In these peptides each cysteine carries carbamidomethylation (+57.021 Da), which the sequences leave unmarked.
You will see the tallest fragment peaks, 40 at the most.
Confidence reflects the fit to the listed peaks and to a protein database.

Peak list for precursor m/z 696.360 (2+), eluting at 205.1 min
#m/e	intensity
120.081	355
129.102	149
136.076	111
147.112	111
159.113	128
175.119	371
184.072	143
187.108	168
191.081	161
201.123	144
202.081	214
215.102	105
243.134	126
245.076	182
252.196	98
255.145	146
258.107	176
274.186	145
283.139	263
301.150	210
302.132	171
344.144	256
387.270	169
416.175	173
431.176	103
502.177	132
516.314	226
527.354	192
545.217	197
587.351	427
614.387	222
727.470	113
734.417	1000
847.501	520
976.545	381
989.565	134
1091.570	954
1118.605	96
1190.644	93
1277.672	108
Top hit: (carb)-ASVDELFAEIVR
Confidence in the match: confident, 99%
Modifications: carbamylation on the N-terminus
Molecular formula: C61H98N16O21
Calculated monoisotopic mass: 1390.7092 Da
Explained intensity: 78%
From protein: Ras-related protein Rap-2b (RAP2B, P61225)
Species: Homo sapiens
Neutral mass: 1390.705 Da
Residues whose order the peaks leave open: none
Fragment ions:
120.081 → immonium F
159.113 → int. SV-28
175.119 → y1
184.072 → b2-18
187.108 → int. SV
202.081 → b2
215.102 → int. VD
243.134 → int. EL
245.076 → int. DE
274.186 → y2
283.139 → b3-18
301.150 → b3
302.132 → int. SVD
344.144 → int. VDE
387.270 → y3
416.175 → b4
431.176 → int. SVDE
516.314 → y4
545.217 → b5
587.351 → y5
734.417 → y6
847.501 → y7
976.545 → y8
1091.570 → y9
1190.644 → y10
1277.672 → y11

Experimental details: Derived from Homo sapiens. For digestion, trypsin was used. Fragmentation: HCD.